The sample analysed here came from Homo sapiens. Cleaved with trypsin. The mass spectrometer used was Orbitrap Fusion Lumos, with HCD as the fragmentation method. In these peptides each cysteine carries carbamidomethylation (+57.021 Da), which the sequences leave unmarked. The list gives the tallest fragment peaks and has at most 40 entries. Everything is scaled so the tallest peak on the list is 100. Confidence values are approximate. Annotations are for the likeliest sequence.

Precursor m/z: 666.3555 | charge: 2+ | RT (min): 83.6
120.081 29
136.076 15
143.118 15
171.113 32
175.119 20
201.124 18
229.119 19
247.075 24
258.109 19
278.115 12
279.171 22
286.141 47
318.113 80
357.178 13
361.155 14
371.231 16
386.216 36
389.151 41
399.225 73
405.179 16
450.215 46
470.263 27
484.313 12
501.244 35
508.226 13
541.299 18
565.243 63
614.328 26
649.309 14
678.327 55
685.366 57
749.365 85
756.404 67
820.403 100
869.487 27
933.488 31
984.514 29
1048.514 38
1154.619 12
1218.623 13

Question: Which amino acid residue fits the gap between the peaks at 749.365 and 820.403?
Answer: The match is alanine (A): gap 71.038, residue mass 71.037.

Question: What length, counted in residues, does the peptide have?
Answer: 12 amino acid residues.

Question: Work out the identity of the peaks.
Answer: y1 +R (175.119), y3 +M(+15.99)Q (450.215), y4 +N(+0.98) (565.243), y5 +L (678.327), y6 +A (749.365), y7 +A (820.403), y8 +L (933.488), y9 +D (1048.514), y11 +GL (1218.623), b2 +IG (171.113), b4 +LD (399.225), y3-64 (386.216), y4-64 (501.244), y5-64 (614.328), y6-64 (685.366), y7-64 (756.404), y8-64 (869.487), y9-64 (984.514), y11-64 (1154.619), a2 (143.118), a4 (371.231), int LD-28 (201.124), int LD (229.119), int GLD (286.141)

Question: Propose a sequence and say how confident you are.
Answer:
1. IGLDLAALN(+0.98)M(+15.99)QR, 0.95

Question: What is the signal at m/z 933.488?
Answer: m/z 933.488 corresponds to y8, i.e. the last 8 residues (LAALNMQR), charge 1+.